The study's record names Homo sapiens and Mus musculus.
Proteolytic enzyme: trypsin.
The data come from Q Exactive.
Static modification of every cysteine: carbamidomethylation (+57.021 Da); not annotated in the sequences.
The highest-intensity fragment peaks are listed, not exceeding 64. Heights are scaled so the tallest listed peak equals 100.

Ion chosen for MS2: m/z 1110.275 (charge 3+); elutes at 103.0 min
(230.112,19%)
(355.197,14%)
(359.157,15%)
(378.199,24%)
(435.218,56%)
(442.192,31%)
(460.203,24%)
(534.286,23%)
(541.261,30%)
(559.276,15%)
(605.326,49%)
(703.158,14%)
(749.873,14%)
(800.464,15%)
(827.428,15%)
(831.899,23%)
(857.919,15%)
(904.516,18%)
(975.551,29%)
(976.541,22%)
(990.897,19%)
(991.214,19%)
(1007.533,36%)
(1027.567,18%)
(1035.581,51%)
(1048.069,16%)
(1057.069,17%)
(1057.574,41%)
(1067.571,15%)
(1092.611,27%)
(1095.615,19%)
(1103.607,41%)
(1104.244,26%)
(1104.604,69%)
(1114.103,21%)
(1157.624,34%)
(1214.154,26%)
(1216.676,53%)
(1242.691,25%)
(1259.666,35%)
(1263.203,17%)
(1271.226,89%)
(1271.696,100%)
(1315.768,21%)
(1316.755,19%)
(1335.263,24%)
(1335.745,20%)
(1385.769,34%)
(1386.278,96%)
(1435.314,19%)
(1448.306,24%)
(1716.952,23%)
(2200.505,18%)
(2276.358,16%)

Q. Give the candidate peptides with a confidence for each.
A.
1) SAAETVTKGGIMLPEKSQGKVLQATVVAVGSGSK, 99%

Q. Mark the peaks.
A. y4 at 378.199 | y5 +G at 435.218 | y6 +V at 534.286 | y7 +A at 605.326 | y10 +TVV at 904.516 | y11 +A at 975.551 | y12 +Q at 1103.607 | y13 +L at 1216.676 | y14 +V at 1315.768 | y21^2 at 1035.581 | y23^2 +ML at 1157.624 | y25^2 +GI at 1242.691 | y26^2 +G at 1271.226 | y27^2 +K at 1335.263 | y28^2 +T at 1385.769 | y29^2 +V at 1435.314 | b3 +SAA at 230.112 | b4 +E at 359.157 | b5 +T at 460.203 | b6 +V at 559.276 | b13 at 1259.666 | b20^2 at 1007.533 | b21^2 +V at 1057.069 | b5-H2O at 442.192 | b6-H2O at 541.261 | b9-H2O at 827.428 | b21-H2O^2 at 1048.069 | parent-NH3^3 at 1104.604 | int(PEK) at 355.197 | b21^2 13C at 1057.574 | y28^2 13C at 1386.278

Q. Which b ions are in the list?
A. b3, b4, b5, b6, b13, b20 and b21.